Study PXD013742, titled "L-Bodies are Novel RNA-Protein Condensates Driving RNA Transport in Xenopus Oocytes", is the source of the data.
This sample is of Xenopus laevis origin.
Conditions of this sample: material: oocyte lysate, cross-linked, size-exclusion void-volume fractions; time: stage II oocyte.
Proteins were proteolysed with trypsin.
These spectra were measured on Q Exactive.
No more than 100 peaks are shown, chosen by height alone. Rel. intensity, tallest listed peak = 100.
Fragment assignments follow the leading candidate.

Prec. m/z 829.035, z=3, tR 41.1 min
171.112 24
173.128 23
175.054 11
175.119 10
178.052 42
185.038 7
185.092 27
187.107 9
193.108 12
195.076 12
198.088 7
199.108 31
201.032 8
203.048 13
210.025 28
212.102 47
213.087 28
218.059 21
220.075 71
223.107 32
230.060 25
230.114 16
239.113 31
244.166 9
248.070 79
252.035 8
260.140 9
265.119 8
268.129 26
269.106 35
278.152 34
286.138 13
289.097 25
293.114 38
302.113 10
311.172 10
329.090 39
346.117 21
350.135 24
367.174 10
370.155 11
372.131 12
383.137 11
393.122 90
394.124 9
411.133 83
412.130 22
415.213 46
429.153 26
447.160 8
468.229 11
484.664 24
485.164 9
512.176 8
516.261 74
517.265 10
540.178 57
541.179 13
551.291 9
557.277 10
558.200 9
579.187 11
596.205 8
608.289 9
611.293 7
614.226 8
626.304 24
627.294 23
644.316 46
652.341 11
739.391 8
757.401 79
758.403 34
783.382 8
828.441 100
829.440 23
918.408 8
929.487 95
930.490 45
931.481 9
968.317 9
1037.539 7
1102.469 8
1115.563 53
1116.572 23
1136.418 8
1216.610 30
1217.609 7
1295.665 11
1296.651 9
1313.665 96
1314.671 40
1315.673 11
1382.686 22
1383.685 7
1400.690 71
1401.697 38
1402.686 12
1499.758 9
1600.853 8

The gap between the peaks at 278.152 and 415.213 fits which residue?
The gap amounts to 137.061; the matching residue is histidine (H) at residue mass 137.059.

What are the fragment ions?
171.112: internal PT-CO, 185.092: internal SP, 187.107: internal VS, 199.108: internal PT, 212.102: internal QT-H2O, 218.059: internal GC(+57.02), 220.075: a2, 230.060: b2-H2O, 230.114: internal QT, 239.113: internal TH, 248.070: b2, 260.140: y2-H2O, 265.119: internal YE-CO, 268.129: internal SPT-H2O, 269.106: internal HM, 278.152: y2, 286.138: internal SPT, 289.097: internal C(+57.02)Q, 293.114: internal YE, 346.117: internal GC(+57.02)Q, 350.135: internal YEG, 367.174: internal QTH, 370.155: internal THM, 383.137: a3, 393.122: b3-H2O, 394.124: b3-H2O 13C, 411.133: b3, 415.213: y3, 516.261: y4, 517.265: y4 13C, 540.178: b4, 541.179: b4 13C, 579.187: b5-H2O, 626.304: y5-H2O, 627.294: y5-NH3, 644.316: y5, 739.391: y6-H2O, 757.401: y6, 758.403: y6 13C, 929.487: y8, 930.490: y8 13C, 968.317: b8-H2O, 1115.563: y9, 1116.572: y9 13C, 1216.610: y10, 1217.609: y10 13C, 1295.665: y11-H2O, 1296.651: y11-NH3, 1313.665: y11, 1314.671: y11 13C, 1315.673: y11 13C2, 1382.686: y12-H2O, 1383.685: y12-H2O 13C, 1400.690: y12, 1401.697: y12 13C, 1499.758: y13

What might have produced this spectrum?
* C(+57.02)SYEGC(+57.02)QTVSPTWTALQTHMK, probability 99%

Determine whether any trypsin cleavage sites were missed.
No site was missed.

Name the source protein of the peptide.
C2H2-type domain-containing protein (XELAEV_18043180mg, A0A974BWK4), residues 165 to 185 (not unique: other genes encoding it, 2).

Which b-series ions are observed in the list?
b2, b3 and b4.